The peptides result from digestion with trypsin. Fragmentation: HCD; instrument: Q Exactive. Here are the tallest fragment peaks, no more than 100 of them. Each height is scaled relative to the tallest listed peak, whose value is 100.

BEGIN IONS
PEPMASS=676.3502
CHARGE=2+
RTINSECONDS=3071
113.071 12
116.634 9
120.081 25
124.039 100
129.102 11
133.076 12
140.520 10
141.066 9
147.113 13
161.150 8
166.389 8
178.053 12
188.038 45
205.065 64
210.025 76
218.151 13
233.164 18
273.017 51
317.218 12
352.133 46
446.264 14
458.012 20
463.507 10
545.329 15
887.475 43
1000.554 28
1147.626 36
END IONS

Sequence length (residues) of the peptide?
Length: 12 residues.

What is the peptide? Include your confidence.
GM(ox)FIDNIVEVAK
Assignment confidence: 0.99
Lower-ranked matches: none close

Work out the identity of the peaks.
120.081 (immonium F) | 129.102 (y1-H2O) | 141.066 (b2-CH4SO) | 147.113 (y1) | 205.065 (b2) | 218.151 (y2) | 317.218 (y3) | 352.133 (b3) | 446.264 (y4) | 545.329 (y5) | 887.475 (y8) | 1000.554 (y9) | 1147.626 (y10)